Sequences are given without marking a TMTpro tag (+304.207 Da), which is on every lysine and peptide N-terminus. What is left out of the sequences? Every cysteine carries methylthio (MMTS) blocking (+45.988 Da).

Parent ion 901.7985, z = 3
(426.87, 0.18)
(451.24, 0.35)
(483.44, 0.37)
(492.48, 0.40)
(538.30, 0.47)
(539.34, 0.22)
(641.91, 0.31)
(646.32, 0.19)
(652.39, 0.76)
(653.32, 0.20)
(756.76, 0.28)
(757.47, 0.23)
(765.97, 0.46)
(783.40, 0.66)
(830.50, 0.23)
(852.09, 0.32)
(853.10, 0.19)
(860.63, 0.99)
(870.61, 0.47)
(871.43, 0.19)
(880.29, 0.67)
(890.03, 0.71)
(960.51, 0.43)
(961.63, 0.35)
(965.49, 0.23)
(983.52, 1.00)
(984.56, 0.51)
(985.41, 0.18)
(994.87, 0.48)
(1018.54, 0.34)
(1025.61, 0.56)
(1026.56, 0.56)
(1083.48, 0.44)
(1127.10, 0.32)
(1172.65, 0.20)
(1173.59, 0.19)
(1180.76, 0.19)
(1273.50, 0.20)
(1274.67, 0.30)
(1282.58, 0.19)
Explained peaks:
426.87 b5-18^2
451.24 y1
492.48 b6^2
538.30 y2
539.34 y2 iso1
641.91 b9^2
646.32 b3
652.39 y3
653.32 y3 iso1
765.97 b11^2
783.40 y4 or b4
830.50 b12-18^2
860.63 y12^2
965.49 b6-18
983.52 b6
984.56 b6 iso1
1083.48 b16^2
1127.10 b17^2
1173.59 y7
1274.67 y8
1282.58 b9
Call: NLNHSLPSDFTFQN[+0.9840]MNSK
Confidence: toss-up, 55%
Alternatives: NLNHSLPSDFTFQ[+0.9840]NMNSK (long shot, 10%); NLNHSLPSDFTFQNMN[+0.9840]SK (long shot, 10%); NLNHSLPSDFTFQNMNSK selected as M+1 (long shot, 10%); another sequence or form (long shot, 15%)
From protein: Serine/threonine-protein kinase 38 (STK38, Q15208); Residues: 248-265; Protein's organism: Homo sapiens; Precursor neutral mass: 2702.374 Da

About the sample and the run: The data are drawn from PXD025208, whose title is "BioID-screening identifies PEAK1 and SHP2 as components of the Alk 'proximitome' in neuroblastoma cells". Taxon: Homo sapiens. Proteolytic enzyme: trypsin. Setup: Orbitrap Fusion Lumos, CID. Low-resolution MS/MS; allow 0.5 m/z on fragment masses.